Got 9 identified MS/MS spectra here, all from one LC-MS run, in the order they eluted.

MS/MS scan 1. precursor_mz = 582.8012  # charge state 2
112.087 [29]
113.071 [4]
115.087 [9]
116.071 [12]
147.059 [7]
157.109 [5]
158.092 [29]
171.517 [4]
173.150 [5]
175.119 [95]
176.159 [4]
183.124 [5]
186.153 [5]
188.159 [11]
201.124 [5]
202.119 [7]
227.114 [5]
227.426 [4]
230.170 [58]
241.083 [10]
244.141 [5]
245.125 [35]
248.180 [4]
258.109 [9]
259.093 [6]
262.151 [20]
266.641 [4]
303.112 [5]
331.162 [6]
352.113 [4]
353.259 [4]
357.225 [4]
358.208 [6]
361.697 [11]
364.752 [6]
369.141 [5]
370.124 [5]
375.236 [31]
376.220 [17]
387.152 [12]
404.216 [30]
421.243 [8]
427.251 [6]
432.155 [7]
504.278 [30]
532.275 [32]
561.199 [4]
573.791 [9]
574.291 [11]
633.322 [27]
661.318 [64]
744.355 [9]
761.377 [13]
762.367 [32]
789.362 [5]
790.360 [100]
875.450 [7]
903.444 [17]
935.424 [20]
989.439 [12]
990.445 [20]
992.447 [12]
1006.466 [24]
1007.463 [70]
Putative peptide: [+229.1629]-C[+71.0371]QEEISR, probable, 90%
Taxon: Homo sapiens | Precursor neutral mass: 1163.588 Da
What each peak is: R-NH3 immonium = 112.087, y1-H2O+ = 157.109, y1-NH3+ = 158.092, y1+ = 175.119, int IS = 201.124, intact tag = 230.170, int EE-H2O = 241.083, y2-H2O+ = 244.141, y2-NH3+ = 245.125, int QE = 258.109, int EE = 259.093, y2+ = 262.151, y3-H2O+ = 357.225, y3-NH3+ = 358.208, int QEE-H2O = 369.141, y3+ = 375.236, a1+ = 376.220, int QEE = 387.152, b1+ = 404.216, y4+ = 504.278, b2+ = 532.275, p-H2O++ = 573.791, p-H2O++ isotope = 574.291, y5+ = 633.322, b3+ = 661.318, y6-NH3+ = 744.355, y6+ = 761.377, a4+ = 762.367, b4+ = 790.360, a5+ = 875.450, b5+ = 903.444

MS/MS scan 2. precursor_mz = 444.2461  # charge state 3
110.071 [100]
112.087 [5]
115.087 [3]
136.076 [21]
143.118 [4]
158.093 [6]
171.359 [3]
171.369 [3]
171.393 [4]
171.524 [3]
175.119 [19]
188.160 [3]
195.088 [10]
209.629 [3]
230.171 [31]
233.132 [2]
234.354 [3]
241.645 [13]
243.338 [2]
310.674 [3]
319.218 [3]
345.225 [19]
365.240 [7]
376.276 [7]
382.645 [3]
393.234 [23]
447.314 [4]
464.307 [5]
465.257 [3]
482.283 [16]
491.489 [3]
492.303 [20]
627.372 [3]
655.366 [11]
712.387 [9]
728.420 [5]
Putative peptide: (tmt)-YVYGHHGIR, confident, 99%
Modifications: a TMT 6/10/11-plex tag on the N-terminus | Matched intensity: 85% | Taxon: Homo sapiens | Precursor neutral mass: 1329.716 Da | Order taken from the database: G7-I8
What each peak is: H immonium = 110.071, R-NH3 immonium = 112.087, Y immonium = 136.076, y1-NH3+ = 158.093, y1+ = 175.119, int GH = 195.088, intact tag = 230.171, y4-NH3++ = 233.132, y4++ = 241.645, y3+ = 345.225, a1+ = 365.240, b1+ = 393.234, a2+ = 464.307, y4-NH3+ = 465.257, y4+ = 482.283, b2+ = 492.303, a3+ = 627.372, b3+ = 655.366, b4+ = 712.387

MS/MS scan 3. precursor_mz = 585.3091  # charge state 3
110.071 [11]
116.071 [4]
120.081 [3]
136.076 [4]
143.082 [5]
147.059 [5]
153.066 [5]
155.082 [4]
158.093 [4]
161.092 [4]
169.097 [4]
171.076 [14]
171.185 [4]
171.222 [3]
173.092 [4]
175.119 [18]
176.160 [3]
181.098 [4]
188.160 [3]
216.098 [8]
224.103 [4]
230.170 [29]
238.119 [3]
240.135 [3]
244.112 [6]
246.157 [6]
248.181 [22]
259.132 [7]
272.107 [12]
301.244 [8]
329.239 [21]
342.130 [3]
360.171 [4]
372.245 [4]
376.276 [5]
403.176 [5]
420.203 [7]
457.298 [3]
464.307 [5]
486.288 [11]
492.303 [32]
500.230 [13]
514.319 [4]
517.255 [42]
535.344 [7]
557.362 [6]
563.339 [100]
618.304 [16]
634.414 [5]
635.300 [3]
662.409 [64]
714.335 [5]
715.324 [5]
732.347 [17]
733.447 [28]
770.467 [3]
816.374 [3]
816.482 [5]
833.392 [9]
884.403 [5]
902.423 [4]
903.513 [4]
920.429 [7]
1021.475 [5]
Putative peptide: [+229.1629]-VYAVATSTNTPC[+71.0371]AR, probable, 90%
Taxon: Homo sapiens | Precursor neutral mass: 1752.905 Da
What each peak is: Y immonium = 136.076, int AT-H2O = 155.082, y1-NH3+ = 158.093, int AT = 173.092, y1+ = 175.119, int TN = 216.098, intact tag = 230.170, int PC[+71.0371]-CO = 244.112, y2+ = 246.157, y4++ = 259.132, int PC[+71.0371] = 272.107, a1+ = 301.244, b1+ = 329.239, y3-NH3+ = 403.176, y3+ = 420.203, a2+ = 464.307, b2+ = 492.303, y4-NH3+ = 500.230, y4+ = 517.255, a3+ = 535.344, b3+ = 563.339, y5+ = 618.304, a4+ = 634.414, b4+ = 662.409, y6-H2O+ = 714.335, y6-NH3+ = 715.324, y6+ = 732.347, b5+ = 733.447, y7-NH3+ = 816.374, b6-H2O+ = 816.482, y7+ = 833.392, y8-H2O+ = 902.423, b7-H2O+ = 903.513, y8+ = 920.429, y9+ = 1021.475

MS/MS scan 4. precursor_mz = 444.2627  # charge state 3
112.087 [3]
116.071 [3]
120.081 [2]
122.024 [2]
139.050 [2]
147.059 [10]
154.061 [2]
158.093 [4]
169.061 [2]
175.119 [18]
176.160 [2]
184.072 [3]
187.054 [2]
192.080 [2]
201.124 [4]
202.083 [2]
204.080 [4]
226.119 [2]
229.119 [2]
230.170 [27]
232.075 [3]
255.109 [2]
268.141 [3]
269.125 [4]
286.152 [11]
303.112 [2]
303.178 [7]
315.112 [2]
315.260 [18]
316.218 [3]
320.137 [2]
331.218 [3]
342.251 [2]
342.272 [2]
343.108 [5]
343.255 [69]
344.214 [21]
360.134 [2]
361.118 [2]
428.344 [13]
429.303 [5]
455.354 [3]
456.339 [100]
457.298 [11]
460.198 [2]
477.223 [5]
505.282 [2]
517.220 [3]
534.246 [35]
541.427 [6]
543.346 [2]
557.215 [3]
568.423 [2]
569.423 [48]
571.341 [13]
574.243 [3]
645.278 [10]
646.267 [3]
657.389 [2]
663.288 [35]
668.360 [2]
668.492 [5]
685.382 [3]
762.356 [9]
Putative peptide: [+229.1629]-LIIVEGC[+71.0371]QR, probable, 90%
Precursor neutral mass: 1329.766 Da
What each peak is: R-NH3 immonium = 112.087, y1-NH3+ = 158.093, y1+ = 175.119, int VE-CO = 201.124, int GC[+71.0371]-CO = 204.080, int VE = 229.119, intact tag = 230.170, int GC[+71.0371] = 232.075, y2-NH3+ = 286.152, int C[+71.0371]Q = 303.112, y2+ = 303.178, a1+ = 315.260, int EGC[+71.0371]-H2O = 343.108, b1+ = 343.255, int GC[+71.0371]Q = 360.134, int EGC[+71.0371] = 361.118, a2+ = 428.344, b2+ = 456.339, y3-NH3+ = 460.198, y3+ = 477.223, y4-NH3+ = 517.220, y4+ = 534.246, a3+ = 541.427, b3+ = 569.423, y5-H2O+ = 645.278, y5-NH3+ = 646.267, y5+ = 663.288, b4+ = 668.492, y6+ = 762.356

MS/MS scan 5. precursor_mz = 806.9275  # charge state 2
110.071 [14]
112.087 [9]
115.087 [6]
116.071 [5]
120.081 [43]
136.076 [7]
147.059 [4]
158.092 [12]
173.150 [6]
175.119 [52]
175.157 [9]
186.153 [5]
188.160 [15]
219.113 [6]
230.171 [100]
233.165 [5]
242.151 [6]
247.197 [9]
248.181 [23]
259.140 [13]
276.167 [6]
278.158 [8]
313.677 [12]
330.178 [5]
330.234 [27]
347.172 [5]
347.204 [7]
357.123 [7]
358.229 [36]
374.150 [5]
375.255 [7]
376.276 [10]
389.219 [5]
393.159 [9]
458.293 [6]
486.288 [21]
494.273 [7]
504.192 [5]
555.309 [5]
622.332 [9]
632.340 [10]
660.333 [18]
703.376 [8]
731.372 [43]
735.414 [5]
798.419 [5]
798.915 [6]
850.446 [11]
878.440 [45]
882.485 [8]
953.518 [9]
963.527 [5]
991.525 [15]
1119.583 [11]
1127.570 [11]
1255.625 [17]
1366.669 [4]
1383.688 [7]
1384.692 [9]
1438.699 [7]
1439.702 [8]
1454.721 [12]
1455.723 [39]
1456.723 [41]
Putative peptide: [+229.1629]-QQC[+71.0371]AFIQFATR, probable, 90%
Taxon: Homo sapiens | Precursor neutral mass: 1611.840 Da
What each peak is: R-NH3 immonium = 112.087, F immonium = 120.081, y1-NH3+ = 158.092, y1+ = 175.119, int AF = 219.113, intact tag = 230.171, int IQ = 242.151, y2-NH3+ = 259.140, y2+ = 276.167, y3-NH3+ = 330.178, a1+ = 330.234, int QFA = 347.172, y3+ = 347.204, b1+ = 358.229, int QC[+71.0371]A = 374.150, int FIQ = 389.219, int C[+71.0371]AF = 393.159, a2+ = 458.293, b2+ = 486.288, y4+ = 494.273, y5+ = 622.332, a3+ = 632.340, b3+ = 660.333, a4+ = 703.376, b4+ = 731.372, y6+ = 735.414, p-NH3++ = 798.419, p-NH3++ isotope = 798.915, a5+ = 850.446, b5+ = 878.440, y7+ = 882.485, y8+ = 953.518, a6+ = 963.527, b6+ = 991.525, b7+ = 1119.583, y9+ = 1127.570, y10+ = 1255.625

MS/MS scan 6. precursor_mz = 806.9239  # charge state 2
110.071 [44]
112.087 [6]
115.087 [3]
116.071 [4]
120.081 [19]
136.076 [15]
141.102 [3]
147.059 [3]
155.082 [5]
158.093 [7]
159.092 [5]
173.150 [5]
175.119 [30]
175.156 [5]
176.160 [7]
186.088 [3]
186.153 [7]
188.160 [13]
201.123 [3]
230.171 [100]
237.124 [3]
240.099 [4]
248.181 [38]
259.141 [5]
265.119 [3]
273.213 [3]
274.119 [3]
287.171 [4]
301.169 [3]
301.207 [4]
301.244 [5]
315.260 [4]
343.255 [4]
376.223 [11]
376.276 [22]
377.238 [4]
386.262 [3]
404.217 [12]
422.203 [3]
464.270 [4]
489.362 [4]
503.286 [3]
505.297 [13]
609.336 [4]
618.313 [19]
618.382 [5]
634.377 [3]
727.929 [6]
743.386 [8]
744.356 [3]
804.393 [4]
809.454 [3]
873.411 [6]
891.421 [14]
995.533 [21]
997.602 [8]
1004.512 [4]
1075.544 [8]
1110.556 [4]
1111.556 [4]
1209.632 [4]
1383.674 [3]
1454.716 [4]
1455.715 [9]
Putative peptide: [+229.1629]-C[+71.0371]VDWSIAVYTR, probable, 90%
Taxon: Homo sapiens | Precursor neutral mass: 1611.833 Da
What each peak is: R-NH3 immonium = 112.087, Y immonium = 136.076, y1-NH3+ = 158.093, W immonium = 159.092, y1+ = 175.119, intact tag = 230.171, y2-NH3+ = 259.141, a1+ = 376.223, b1+ = 404.217, y3-NH3+ = 422.203, b2+ = 503.286, y5+ = 609.336, b3+ = 618.313, b4+ = 804.393, y7+ = 809.454, b5-H2O+ = 873.411, b5+ = 891.421, y8+ = 995.533, b6+ = 1004.512, b7+ = 1075.544, y9+ = 1110.556, y9+ isotope = 1111.556, y10+ = 1209.632

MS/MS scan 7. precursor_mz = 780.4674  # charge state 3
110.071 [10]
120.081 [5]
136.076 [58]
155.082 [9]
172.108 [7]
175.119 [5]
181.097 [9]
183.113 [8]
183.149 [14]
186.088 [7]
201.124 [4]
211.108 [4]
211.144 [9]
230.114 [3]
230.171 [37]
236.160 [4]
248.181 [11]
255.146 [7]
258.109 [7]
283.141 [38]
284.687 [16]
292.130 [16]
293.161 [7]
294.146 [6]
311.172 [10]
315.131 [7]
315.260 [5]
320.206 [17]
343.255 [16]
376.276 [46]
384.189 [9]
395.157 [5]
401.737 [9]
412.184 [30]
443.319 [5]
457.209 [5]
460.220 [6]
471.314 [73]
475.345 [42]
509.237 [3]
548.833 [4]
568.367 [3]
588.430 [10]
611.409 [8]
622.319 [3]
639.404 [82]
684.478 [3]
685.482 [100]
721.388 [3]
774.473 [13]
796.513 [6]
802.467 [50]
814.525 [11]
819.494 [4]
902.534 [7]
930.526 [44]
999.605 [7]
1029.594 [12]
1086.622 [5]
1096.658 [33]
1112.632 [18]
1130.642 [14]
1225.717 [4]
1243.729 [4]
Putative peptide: (tmt)-LQPAYQVTLPGQEPIVK(tmt), confident, 99%
Modifications: a TMT 6/10/11-plex tag on the N-terminus and a TMT 6/10/11-plex tag on K17 | Matched intensity: 85% | Taxon: Homo sapiens | Precursor neutral mass: 2338.380 Da | Order taken from the database: G11-Q12
What each peak is: Y immonium = 136.076, int PG = 155.082, int VT-H2O = 183.113, int LP-CO = 183.149, int GQ = 186.088, int VT = 201.124, int LP = 211.144, int QE-CO = 230.114, intact tag = 230.171, int QE = 258.109, int PGQ = 283.141, int YQ = 292.130, int GQE = 315.131, a1+ = 315.260, b1+ = 343.255, y1+ = 376.276, int PGQE = 412.184, a2+ = 443.319, int QPAY = 460.220, b2+ = 471.314, y2+ = 475.345, int PGQEP = 509.237, y8++ = 548.833, b3+ = 568.367, y3+ = 588.430, a4+ = 611.409, int PGQEPI = 622.319, b4+ = 639.404, y4+ = 685.482, a5+ = 774.473, y5-H2O+ = 796.513, b5+ = 802.467, y5+ = 814.525, a6+ = 902.534, b6+ = 930.526, y7+ = 999.605, b7+ = 1029.594, y8+ = 1096.658, b8-H2O+ = 1112.632, b8+ = 1130.642, b9-H2O+ = 1225.717, b9+ = 1243.729

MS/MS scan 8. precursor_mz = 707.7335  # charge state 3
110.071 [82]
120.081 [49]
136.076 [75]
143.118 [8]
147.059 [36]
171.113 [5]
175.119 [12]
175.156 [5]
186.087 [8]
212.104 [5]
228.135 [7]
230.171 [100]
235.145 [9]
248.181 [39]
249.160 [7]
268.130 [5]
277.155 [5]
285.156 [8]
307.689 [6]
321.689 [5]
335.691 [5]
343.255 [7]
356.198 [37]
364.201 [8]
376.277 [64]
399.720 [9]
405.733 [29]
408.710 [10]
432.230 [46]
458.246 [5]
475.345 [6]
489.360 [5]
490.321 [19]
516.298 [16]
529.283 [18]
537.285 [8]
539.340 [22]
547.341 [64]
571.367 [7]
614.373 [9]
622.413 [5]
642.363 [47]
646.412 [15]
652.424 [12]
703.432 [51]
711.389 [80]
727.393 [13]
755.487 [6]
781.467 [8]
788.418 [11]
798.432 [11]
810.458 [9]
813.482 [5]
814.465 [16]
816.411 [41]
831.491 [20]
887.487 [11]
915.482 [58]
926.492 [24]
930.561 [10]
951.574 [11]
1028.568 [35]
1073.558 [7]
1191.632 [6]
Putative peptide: [+229.1629]-SDPIC[+71.0371]VLYVQGVGNK[+229.1629], probable, 90%
Taxon: Homo sapiens | Precursor neutral mass: 2120.179 Da
What each peak is: Y immonium = 136.076, int QG = 186.087, int VQ = 228.135, intact tag = 230.171, int LY-CO = 249.160, int LY = 277.155, int VQG = 285.156, y1+ = 376.277, b2+ = 432.230, y2+ = 490.321, b3+ = 529.283, y3+ = 547.341, a4+ = 614.373, b4+ = 642.363, y4+ = 646.412, y5+ = 703.432, a5+ = 788.418, y6-NH3+ = 814.465, b5+ = 816.411, y6+ = 831.491, a6+ = 887.487, b6+ = 915.482, y7+ = 930.561, b7+ = 1028.568, b8+ = 1191.632

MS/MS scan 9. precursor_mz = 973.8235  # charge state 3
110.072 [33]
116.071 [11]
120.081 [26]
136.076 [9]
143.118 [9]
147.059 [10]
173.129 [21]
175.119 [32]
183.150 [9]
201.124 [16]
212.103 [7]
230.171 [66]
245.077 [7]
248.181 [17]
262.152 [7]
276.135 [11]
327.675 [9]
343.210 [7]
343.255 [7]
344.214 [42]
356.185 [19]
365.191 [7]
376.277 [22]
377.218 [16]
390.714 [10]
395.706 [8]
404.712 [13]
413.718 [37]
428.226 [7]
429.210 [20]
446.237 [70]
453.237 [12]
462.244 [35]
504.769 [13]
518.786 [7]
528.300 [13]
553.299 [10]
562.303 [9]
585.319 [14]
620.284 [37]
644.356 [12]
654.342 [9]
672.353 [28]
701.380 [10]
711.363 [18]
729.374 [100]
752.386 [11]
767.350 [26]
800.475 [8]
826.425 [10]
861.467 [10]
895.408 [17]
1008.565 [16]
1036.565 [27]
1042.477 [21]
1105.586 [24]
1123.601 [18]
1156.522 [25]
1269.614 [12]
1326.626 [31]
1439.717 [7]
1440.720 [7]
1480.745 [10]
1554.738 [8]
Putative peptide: [+229.1629]-NPSGSGPPLSIEDLGLNFQFC[+71.0371]PSSR, probable, 90%
Taxon: Homo sapiens | Precursor neutral mass: 2918.449 Da
What each peak is: F immonium = 120.081, int LS-CO = 173.129, y1+ = 175.119, int LS = 201.124, intact tag = 230.171, int ED = 245.077, y2+ = 262.152, int FQ = 276.135, b1+ = 344.214, y4-H2O+ = 428.226, y4-NH3+ = 429.210, y4+ = 446.237, b3+ = 528.300, b4+ = 585.319, y5+ = 620.284, a5+ = 644.356, b5-H2O+ = 654.342, b5+ = 672.353, a6+ = 701.380, b6-H2O+ = 711.363, b6+ = 729.374, y6+ = 767.350, b7+ = 826.425, y7+ = 895.408, a9+ = 1008.565, b9+ = 1036.565, y8+ = 1042.477, b10-H2O+ = 1105.586, b10+ = 1123.601, y9+ = 1156.522, y10+ = 1269.614, y11+ = 1326.626, y12+ = 1439.717, y12+ isotope = 1440.720, b13+ = 1480.745, y13+ = 1554.738

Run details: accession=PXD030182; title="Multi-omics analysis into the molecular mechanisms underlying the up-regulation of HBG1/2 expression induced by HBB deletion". The origin of the sample is Homo sapiens. The study asks how homozygous knockout of HBB in the human erythroid progenitor cell line HUDEP2 leads to up-regulation of HBG1/2 (fetal globin). Wild-type and HBB-knockout cells (three biological replicates each) were compared by ATAC-seq, RNA-seq, TMT-labelled proteomics and TiO2-enriched phosphoproteomics. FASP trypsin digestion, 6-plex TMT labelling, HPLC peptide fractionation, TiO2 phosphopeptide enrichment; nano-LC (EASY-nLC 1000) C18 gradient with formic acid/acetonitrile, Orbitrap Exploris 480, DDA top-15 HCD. Sample details: strain: HUDEP2; material: cells; mixed conditions: wild type and HBB knockout. The protein sample was treated with trypsin for digestion. Ion dissociation was performed by HCD.